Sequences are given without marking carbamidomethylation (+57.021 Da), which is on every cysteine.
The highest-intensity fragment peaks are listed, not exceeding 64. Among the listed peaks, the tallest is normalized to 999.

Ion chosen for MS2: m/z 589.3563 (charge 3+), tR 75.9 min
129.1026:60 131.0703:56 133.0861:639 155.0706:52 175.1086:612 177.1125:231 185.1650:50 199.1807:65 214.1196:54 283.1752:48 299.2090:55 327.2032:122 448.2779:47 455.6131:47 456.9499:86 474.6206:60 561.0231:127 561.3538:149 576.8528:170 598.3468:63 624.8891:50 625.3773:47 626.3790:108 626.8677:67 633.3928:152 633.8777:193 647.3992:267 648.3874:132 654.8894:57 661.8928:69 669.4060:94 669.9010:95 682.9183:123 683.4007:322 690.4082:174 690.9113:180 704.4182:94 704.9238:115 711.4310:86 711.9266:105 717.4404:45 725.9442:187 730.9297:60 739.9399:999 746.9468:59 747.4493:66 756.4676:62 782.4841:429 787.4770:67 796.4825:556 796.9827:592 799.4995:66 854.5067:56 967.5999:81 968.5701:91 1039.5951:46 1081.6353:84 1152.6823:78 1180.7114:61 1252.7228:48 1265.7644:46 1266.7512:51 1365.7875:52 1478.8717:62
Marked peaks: y2 (175.1086); b7 (854.5067); b8 (967.5999); b10 (1081.6353); b11 (1180.7114); b12^2 (647.3992); b13^2 (682.9183); b14^2 (711.4310); b15 (1478.8717); b15^2 (739.9399); b16^2 (796.4825); y4-18 (327.2032); y14-17^2 (626.3790); y15-17^2 (704.4182); b15-18^2 (730.9297); b16-18^2 (787.4770); a2 (199.1807); int. GGV (214.1196); y15-17^2+i (704.9238); b14^2+i (711.9266); b16^2+i (796.9827)
Peptide call: LLDRKEVLGGVIAGGLVG
How sure: near certain
PTMs: none; Monoisotopic mass: 1765.0462 Da; Error: +0.5 ppm; Intensity explained: 47%; Backbone bonds with an ion: 9 of 17; Taxon: Homo sapiens; Observed mass: 1765.047 Da; Stretches of unproven order: L1-V7, V17-G18

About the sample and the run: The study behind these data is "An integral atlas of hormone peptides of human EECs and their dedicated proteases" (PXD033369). The sample under study is from Homo sapiens. Lysates: urea lysis, methanol/chloroform peptide extraction; supernatants acidified. Reduction/alkylation, Oasis HLB SPE. Nano-LC C18 (Poroshell 50 cm), 95 min gradient, Orbitrap Exploris 480 DDA, stepped HCD. Experimental condition: genotype: wild type. Was there a digestion step? No, the peptides were measured without protease treatment. Run on Orbitrap Exploris 480.